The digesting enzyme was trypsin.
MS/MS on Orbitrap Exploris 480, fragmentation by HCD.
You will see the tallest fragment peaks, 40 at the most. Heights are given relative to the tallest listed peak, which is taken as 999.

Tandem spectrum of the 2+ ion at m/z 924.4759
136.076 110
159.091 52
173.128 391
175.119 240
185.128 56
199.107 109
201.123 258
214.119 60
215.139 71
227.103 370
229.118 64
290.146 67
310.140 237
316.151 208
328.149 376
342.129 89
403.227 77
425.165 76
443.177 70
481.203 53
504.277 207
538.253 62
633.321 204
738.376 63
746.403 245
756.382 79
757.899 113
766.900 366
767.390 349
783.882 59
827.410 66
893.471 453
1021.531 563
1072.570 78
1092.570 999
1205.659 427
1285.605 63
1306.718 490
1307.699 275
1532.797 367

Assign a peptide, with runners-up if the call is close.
{"SLDPETLAQFLETLDR": "near certain, 99%"}

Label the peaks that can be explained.
173.128 is a2; 175.119 is y1; 185.128 is int. LA; 199.107 is int. PE-CO; 201.123 is b2; 215.139 is int. TL; 227.103 is int. PE; 229.118 is int. LD; 290.146 is y2; 310.140 is int. PET-H2O; 316.151 is b3; 328.149 is int. PET; 342.129 is int. DPE; 403.227 is y3; 443.177 is int. DPET; 504.277 is y4; 633.321 is y5; 738.376 is b7-H2O; 746.403 is y6; 756.382 is b7; 757.899 is y13-H2O++; 766.900 is y13++; 827.410 is b8; 893.471 is y7; 1021.531 is y8; 1092.570 is y9; 1205.659 is y10; 1306.718 is y11; 1532.797 is y13

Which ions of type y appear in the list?
y1, y2, y3, y4, y5, y6, y7, y8, y9, y10, y11 and y13.

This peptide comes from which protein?
Butyryl-CoA dehydrogenase (Pden_0198, A1AYH0), residues 2 to 17.

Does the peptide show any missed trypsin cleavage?
Count: 0.

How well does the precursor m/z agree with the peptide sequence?
The theoretical value, m/z 924.4729, yields a relative error of +3.2 ppm.